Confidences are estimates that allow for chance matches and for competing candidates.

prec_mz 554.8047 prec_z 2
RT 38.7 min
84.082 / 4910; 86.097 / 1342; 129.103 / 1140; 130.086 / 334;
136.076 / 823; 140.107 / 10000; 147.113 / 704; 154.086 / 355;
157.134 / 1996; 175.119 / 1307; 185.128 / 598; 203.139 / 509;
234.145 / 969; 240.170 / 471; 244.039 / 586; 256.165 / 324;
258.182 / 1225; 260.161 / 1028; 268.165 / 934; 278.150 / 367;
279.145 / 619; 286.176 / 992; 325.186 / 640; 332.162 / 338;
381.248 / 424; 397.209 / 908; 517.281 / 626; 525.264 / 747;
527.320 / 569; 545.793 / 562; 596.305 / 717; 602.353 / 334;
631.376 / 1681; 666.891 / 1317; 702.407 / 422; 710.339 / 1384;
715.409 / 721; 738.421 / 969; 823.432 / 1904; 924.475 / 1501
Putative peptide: K[+56.0262]TLNAGAYSK (0.75) or [+56.0262]-KTLNAGAYSK (0.15)
Organism: Homo sapiens
Interpreted peaks (top candidate):
m/z 147.113: y1
m/z 234.145: y2
m/z 397.209: y3
m/z 525.264: y5
m/z 596.305: y6
m/z 823.432: y8
m/z 924.475: y9
m/z 286.176: b2
m/z 129.103: y1-H2O
m/z 130.086: y1-NH3
m/z 268.165: b2-H2O
m/z 381.248: b3-H2O
m/z 157.134: a1
m/z 258.182: a2
m/z 545.793: precursor-H2O^2
m/z 84.082: imm K-NH3
m/z 86.097: imm L/I
m/z 136.076: imm Y

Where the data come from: The sample material stems from Homo sapiens. Conditions of this sample: strain: U2OS; material: cells (histone gel bands from total extract). The peptides come from proteins digested with trypsin. Instrument: Q Exactive HF, HCD.